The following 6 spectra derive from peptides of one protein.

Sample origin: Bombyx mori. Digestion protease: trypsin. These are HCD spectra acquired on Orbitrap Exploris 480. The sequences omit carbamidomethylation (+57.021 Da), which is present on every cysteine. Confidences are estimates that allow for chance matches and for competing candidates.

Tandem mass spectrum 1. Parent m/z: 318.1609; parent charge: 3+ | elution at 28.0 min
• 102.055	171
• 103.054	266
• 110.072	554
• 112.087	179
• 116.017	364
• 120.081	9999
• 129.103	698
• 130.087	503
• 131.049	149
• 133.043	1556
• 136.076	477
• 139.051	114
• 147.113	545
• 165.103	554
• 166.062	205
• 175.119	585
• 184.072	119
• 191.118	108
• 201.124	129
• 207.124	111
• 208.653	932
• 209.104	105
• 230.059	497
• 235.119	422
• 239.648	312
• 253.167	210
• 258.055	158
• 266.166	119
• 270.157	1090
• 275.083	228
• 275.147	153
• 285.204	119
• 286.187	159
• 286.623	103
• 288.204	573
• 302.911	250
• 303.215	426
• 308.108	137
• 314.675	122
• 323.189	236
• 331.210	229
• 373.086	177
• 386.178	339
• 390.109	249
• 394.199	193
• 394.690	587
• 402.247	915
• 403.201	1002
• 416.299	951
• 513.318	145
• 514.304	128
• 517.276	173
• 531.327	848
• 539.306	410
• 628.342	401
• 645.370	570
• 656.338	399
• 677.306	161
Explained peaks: 147.113 -> y1, 303.215 -> y2, 416.299 -> y3, 208.653 -> y3^2, 531.327 -> y4, 266.166 -> y4^2, 645.370 -> y5, 323.189 -> y5^2, 403.201 -> y6^2, 308.108 -> b2, 129.103 -> y1-18, 130.087 -> y1-17, 285.204 -> y2-18, 286.187 -> y2-17, 513.318 -> y4-18, 514.304 -> y4-17, 628.342 -> y5-17, 314.675 -> y5-17^2, 394.199 -> y6-18^2, 394.690 -> y6-17^2, 275.083 -> CN internal, 390.109 -> CND internal, 112.087 -> imm(R-17), 120.081 -> imm(F), 133.043 -> imm(C(cam))
Possible identities:
#1 FCNDLRK	confident

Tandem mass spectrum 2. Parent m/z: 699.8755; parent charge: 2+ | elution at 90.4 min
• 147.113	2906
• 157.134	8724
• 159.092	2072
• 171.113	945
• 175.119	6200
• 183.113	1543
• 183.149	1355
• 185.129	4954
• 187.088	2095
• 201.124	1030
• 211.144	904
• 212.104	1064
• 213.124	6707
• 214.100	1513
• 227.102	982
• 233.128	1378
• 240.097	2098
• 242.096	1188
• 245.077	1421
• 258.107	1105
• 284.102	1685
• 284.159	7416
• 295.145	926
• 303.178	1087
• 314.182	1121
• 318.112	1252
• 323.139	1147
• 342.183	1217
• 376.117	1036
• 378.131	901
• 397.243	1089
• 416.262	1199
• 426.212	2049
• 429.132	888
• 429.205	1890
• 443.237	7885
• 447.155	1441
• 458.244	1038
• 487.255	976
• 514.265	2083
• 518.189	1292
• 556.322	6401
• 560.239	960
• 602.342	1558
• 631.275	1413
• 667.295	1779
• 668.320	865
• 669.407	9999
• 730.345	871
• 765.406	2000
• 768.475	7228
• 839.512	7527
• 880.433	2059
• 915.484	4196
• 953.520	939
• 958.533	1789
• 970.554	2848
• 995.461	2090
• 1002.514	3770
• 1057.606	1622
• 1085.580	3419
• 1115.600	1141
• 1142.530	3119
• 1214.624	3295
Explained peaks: 175.119 -> y1, 443.237 -> y4, 556.322 -> y5, 669.407 -> y6, 768.475 -> y7, 839.512 -> y8, 970.554 -> y9, 1085.580 -> y10, 1214.624 -> y11, 185.129 -> b2, 560.239 -> b5, 631.275 -> b6, 730.345 -> b7, 426.212 -> y4-17, 953.520 -> y9-17, 157.134 -> a2, 171.113 -> AV internal, 183.149 -> LP-28 internal, 211.144 -> LP internal, 212.104 -> PN internal, 245.077 -> ED internal, 318.112 -> DMA internal, 376.117 -> EDM internal, 447.155 -> EDMA internal
Possible identities:
#1 AIEDMAVILPNGR	confident

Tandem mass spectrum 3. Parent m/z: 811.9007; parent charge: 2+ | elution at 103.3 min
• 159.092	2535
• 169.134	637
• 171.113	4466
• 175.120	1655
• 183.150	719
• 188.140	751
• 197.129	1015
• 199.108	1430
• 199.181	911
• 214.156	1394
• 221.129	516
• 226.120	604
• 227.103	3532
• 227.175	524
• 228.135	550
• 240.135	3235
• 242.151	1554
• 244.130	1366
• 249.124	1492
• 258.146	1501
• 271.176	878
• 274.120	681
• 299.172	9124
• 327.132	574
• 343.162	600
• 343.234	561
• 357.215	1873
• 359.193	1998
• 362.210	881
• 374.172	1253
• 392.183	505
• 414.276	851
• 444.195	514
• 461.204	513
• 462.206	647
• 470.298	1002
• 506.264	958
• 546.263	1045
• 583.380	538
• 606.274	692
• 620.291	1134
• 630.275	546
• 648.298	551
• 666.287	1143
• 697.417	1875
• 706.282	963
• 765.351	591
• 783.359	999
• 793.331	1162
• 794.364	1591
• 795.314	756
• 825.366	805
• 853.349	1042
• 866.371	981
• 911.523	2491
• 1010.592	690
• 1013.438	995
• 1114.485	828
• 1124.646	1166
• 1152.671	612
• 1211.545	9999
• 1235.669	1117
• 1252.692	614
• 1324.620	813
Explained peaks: 359.193 -> y3, 506.264 -> y4, 666.287 -> y5, 866.371 -> y7, 1013.438 -> y8, 1114.485 -> y9, 1211.545 -> y10, 606.274 -> y10^2, 1324.620 -> y11, 171.113 -> b2, 299.172 -> b3, 244.130 -> y2-18, 271.176 -> a3
Possible identities:
#1 GLQIPTFAECFPDK	confident

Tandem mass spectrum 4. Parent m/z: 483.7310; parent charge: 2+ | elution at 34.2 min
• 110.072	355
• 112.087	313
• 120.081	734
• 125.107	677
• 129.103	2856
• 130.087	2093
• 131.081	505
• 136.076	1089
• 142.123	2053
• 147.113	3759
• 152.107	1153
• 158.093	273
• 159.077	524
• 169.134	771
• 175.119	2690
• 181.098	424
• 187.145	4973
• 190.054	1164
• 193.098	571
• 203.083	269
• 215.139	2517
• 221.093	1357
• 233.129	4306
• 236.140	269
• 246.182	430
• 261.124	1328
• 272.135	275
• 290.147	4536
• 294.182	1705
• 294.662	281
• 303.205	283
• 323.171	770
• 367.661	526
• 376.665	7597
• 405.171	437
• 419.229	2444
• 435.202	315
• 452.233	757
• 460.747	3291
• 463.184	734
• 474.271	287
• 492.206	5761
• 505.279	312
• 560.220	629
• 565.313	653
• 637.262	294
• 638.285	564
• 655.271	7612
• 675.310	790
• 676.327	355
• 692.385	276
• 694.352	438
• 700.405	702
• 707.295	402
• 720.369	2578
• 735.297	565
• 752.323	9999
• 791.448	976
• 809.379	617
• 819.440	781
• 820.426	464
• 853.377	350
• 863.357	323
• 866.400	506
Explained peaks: 175.119 -> y1, 290.147 -> y2, 405.171 -> y3, 492.206 -> y4, 655.271 -> y5, 752.323 -> y6, 376.665 -> y6^2, 853.377 -> y7, 215.139 -> b2, 158.093 -> y1-17, 272.135 -> y2-18, 637.262 -> y5-18, 735.297 -> y6-17, 367.661 -> y6-18^2, 294.182 -> b3-18, 187.145 -> a2, 233.129 -> PY-28 internal, 261.124 -> PY internal, 463.184 -> PYSD internal, 112.087 -> imm(R-17), 136.076 -> imm(Y)
Possible identities:
#1 LTPYSDDR	confident
Probable second peptide in the scan: TGDELYNR, 2+, precursor 484.23. Ions: 159.077 -> b2, 565.313 -> y4, 694.352 -> y5, 809.379 -> y6, 866.400 -> y7

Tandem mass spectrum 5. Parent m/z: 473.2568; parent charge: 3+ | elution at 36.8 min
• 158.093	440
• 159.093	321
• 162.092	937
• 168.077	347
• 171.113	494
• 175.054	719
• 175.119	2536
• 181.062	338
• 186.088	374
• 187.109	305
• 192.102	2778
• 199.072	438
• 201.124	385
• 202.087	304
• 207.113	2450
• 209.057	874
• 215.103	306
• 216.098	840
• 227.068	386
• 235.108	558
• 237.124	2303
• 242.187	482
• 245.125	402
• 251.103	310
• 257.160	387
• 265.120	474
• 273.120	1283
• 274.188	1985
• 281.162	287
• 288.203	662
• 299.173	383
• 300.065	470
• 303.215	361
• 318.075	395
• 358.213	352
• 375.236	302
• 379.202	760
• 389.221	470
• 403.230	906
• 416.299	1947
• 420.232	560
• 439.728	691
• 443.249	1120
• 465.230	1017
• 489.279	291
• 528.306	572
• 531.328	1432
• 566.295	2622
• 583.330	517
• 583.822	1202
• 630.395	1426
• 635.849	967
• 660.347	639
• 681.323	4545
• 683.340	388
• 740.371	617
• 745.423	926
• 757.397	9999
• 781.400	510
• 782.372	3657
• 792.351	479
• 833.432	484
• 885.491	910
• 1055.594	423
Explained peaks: 175.119 -> y1, 274.188 -> y2, 375.236 -> y3, 489.279 -> y4, 660.347 -> y6, 757.397 -> y7, 379.202 -> y7^2, 885.491 -> y8, 443.249 -> y8^2, 1055.594 -> y10, 528.306 -> y10^2, 635.849 -> y12^2, 235.108 -> b2, 158.093 -> y1-17, 257.160 -> y2-17, 358.213 -> y3-17, 740.371 -> y7-17, 583.330 -> y11-18^2, 583.822 -> y11-17^2, 207.113 -> a2, 171.113 -> GL internal, 186.088 -> QG internal, 201.124 -> TV internal, 216.098 -> SQ internal, 242.187 -> LK internal, 273.120 -> SQG internal, 299.173 -> QGL internal
Possible identities:
#1 FSQGLKPGNNTVR	confident
Probable second peptide in the scan: YTDYEVR, 2+, precursor 473.22. Ions: 265.120 -> b2, 403.230 -> y3, 566.295 -> y4, 681.323 -> y5, 782.372 -> y6

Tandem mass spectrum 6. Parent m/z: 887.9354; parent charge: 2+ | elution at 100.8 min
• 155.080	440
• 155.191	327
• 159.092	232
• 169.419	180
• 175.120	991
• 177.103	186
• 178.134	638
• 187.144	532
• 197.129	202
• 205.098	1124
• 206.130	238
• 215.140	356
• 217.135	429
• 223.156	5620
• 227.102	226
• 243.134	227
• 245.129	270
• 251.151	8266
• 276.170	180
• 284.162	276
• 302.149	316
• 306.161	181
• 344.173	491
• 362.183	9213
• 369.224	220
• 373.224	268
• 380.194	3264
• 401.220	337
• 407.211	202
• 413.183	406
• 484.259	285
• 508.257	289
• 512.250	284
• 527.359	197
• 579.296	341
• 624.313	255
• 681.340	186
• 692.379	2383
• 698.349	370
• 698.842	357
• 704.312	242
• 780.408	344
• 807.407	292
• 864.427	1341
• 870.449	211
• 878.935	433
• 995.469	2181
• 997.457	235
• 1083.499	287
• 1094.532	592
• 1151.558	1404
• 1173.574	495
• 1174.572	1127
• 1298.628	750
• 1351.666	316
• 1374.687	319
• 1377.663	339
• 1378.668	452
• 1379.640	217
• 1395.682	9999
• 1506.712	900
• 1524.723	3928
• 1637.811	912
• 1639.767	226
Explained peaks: 175.120 -> y1, 306.161 -> y2, 407.211 -> y3, 508.257 -> y4, 579.296 -> y5, 692.379 -> y6, 807.407 -> y7, 864.427 -> y8, 995.469 -> y9, 1094.532 -> y10, 1151.558 -> y11, 1298.628 -> y12, 1395.682 -> y13, 698.349 -> y13^2, 1524.723 -> y14, 1637.811 -> y15, 251.151 -> b2, 380.194 -> b3, 624.313 -> b5, 681.340 -> b6, 780.408 -> b7, 1083.499 -> b10, 1377.663 -> y13-18, 1506.712 -> y14-18, 362.183 -> b3-18, 223.156 -> a2, 878.935 -> parent-18^2, 177.103 -> FG-28 internal, 205.098 -> FG internal, 215.140 -> LE-28 internal, 217.135 -> PF-28 internal, 227.102 -> EP internal, 243.134 -> LE internal, 245.129 -> PF internal, 302.149 -> PFG internal, 401.220 -> PFGV internal, 1378.668 -> y13-18 M+1
Possible identities:
#1 HLEPFGVMGDLATTMR	confident

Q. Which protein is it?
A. tyrosinase (A0A8R2R5Q3).

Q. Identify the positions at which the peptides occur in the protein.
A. GLQIPTFAECFPDK (141-154), FCNDLRK (251-257), AIEDMAVILPNGR (321-333), HLEPFGVMGDLATTMR (383-398), LTPYSDDR (420-427), FSQGLKPGNNTVR (532-544).

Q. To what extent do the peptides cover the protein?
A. 71 out of 685 residues (10%).